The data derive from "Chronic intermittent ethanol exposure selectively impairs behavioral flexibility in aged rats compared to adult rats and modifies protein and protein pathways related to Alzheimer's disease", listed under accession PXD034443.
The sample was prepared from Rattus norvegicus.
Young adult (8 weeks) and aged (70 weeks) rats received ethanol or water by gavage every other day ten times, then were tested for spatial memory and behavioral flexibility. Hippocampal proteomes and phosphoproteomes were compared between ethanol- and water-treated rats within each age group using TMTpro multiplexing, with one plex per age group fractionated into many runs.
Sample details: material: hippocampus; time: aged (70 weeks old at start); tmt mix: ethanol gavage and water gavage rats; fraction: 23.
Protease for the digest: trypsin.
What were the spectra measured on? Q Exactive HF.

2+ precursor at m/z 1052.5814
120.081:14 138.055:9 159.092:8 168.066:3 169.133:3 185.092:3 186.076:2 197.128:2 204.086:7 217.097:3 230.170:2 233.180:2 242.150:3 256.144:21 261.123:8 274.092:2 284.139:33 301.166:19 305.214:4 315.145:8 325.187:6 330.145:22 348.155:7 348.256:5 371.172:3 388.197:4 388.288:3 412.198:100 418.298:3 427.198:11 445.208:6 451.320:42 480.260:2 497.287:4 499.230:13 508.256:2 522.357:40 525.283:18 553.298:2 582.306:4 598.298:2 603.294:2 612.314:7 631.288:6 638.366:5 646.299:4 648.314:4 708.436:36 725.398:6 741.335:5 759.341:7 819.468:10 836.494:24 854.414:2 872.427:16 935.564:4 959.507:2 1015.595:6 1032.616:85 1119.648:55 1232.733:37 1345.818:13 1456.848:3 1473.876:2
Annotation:
* 120.081 = imm. F
* 159.092 = imm. W
* 169.133 = int. PV-CO
* 185.092 = int. SP
* 197.128 = int. PV
* 242.150 = int. QI
* 256.144 = int. PW-CO
* 261.123 = b2
* 284.139 = int. PW
* 305.214 = tag ion
* 315.145 = int. WQ
* 325.187 = int. PVQ
* 330.145 = b3-H2O
* 348.155 = b3
* 371.172 = int. SPW
* 412.198 = int. PWQ
* 427.198 = b4-H2O
* 445.208 = b4
* 451.320 = y1
* 499.230 = int. SPWQ
* 522.357 = y2
* 525.283 = int. PWQI
* 582.306 = int. PVQWA
* 603.294 = a5
* 631.288 = b5
* 638.366 = int. PWQIL
* 708.436 = y3
* 725.398 = int. PWQILS
* 741.335 = b6-H2O
* 759.341 = b6
* 819.468 = y4-NH3
* 836.494 = y4
* 854.414 = b7-H2O
* 872.427 = b7
* 935.564 = y5
* 1015.595 = y6-NH3
* 1032.616 = y6
* 1119.648 = y7
* 1232.733 = y8
* 1345.818 = y9
* 1456.848 = y10-NH3
* 1473.876 = y10
Candidate: (+42.01)-AFSPWQILSPVQWAK(+304.21)
Probability: 0.99
Modified residues: acetylation on the N-terminus and a TMTpro tag on K15; Elemental formula: C96[13C]7H151N21[15N]2O24; Monoisotopic mass: 2103.1478 Da; Precursor error: +0.2 ppm; Intensity explained: 88%; Bonds covered: 13 of 14; Protein match: Transforming, acidic coiled-coil containing protein 1 (Tacc1, A0A0G2K9K2); Residues: 2-16; Protein's organism: Rattus norvegicus; Measured neutral mass: 2103.148 Da